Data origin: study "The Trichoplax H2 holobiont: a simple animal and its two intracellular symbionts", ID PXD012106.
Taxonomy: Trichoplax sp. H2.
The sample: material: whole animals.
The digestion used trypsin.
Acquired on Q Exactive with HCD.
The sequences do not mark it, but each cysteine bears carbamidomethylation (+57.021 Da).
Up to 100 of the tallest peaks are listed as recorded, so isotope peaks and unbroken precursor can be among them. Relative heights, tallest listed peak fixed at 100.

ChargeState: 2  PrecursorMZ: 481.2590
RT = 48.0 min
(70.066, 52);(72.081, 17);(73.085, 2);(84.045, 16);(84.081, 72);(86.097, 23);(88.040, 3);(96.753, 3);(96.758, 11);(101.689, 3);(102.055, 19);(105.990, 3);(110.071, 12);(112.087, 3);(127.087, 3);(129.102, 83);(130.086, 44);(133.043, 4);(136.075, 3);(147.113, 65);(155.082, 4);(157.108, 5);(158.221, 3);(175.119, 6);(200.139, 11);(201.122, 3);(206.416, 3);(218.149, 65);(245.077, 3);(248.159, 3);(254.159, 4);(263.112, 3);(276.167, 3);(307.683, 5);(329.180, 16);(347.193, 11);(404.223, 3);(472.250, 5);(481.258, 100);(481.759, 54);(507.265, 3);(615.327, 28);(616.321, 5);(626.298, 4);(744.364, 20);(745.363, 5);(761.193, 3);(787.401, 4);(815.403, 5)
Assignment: RPFVDEAK
How sure: 0.95
Modified residues: none; Monoisotopic mass: 960.5029 Da; Share of listed intensity explained: 86%; Bond coverage: 4 of 7
Assignments:
- 481.258: p(2+)
- 129.102: y1-H2O
- 84.081: Imm-K-NH3
- 218.149: y2
- 147.113: y1
- 481.759: p(2+) iso1
- 70.066: Imm-P
- 130.086: y1-NH3
- 615.327: b5
- 744.364: b6
- 102.055: Imm-E
- 72.081: Imm-V
- 84.045: Imm-E-H2O
- 329.180: y3-H2O
- 200.139: y2-H2O
- 347.193: y3
- 815.403: b7
- 472.250: p-H2O(2+)
- 745.363: b6 iso1
- 254.159: b2
- 787.401: y7-H2O
- 245.077: int. DE
- 112.087: Imm-R-NH3
- 88.040: Imm-D
- 201.122: y2-NH3
- 73.085: Imm-V iso1